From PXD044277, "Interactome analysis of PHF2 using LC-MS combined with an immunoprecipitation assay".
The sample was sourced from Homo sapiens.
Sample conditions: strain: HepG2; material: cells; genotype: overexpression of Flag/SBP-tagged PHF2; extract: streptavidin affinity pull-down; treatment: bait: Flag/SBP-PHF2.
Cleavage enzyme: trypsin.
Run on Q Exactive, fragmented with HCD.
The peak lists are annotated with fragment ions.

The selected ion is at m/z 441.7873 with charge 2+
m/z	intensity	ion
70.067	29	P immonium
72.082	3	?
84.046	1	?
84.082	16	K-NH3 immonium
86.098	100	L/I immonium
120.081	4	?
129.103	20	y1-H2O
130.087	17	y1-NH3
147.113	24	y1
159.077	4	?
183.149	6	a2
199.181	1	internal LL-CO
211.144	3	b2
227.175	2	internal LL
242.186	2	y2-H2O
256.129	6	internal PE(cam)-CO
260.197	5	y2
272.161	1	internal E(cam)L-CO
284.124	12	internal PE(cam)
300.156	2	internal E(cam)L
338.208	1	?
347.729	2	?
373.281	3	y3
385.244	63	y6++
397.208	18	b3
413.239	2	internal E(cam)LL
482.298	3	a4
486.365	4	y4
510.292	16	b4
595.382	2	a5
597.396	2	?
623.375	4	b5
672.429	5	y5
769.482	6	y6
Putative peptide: LPE(cam)LLLK (90%)
Molecular formula: C42H75N9O11
Monoisotopic mass: 881.5586 Da
Mass error: +1.6 ppm
Cleavages seen: 6 of 6